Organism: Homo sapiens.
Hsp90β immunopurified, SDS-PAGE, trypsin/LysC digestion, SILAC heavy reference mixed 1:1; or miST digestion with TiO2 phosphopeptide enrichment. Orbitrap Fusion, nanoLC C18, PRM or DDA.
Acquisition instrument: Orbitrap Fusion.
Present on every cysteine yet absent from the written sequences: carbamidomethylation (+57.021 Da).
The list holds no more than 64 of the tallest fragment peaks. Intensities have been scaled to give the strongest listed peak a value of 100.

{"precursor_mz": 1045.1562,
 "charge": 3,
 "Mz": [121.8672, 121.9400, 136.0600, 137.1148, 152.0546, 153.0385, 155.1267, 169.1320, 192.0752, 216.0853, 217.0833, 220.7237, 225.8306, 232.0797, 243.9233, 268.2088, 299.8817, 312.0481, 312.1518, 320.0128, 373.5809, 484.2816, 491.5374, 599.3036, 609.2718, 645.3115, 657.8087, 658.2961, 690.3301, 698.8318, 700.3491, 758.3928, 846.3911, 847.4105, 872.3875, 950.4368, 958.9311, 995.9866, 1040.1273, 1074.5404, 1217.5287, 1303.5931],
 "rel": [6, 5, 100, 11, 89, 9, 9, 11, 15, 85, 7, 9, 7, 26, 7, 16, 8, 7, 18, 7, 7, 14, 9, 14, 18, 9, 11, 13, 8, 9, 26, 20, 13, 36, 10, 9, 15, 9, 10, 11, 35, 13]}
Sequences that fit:
1. NK[Label:13C(6)15N(2)]EQHLSENEPVDTNSDNNLFTDTDLK[Label:13C(6)15N(2)] [99%]
Calculated mass: 3132.4454 Da; Bond coverage: 13 of 26; Source protein: Nibrin (NBN, O60934); Organism: Homo sapiens; Order taken from the database: N1-H5, S7-E10, V12-N15, D17-N18, N19-L20, T24-D25
Identified fragments:
y(1)-H2O	137.11
y(1)	155.13
y(2)	268.21
internal-PVD	312.15
y(4)	484.28
y(5)	599.30
b(10)(2+)	609.27
b(5)	645.31
b(11)(2+)	657.81
b(12)-NH3(2+)	698.83
y(6)	700.35
b(6)	758.39
y(7)	847.41
b(15)(2+)	872.39
y(17)-NH3(2+)	950.44
y(17)(2+)	958.93
y(9)	1074.54
b(10)	1217.53
y(11)	1303.59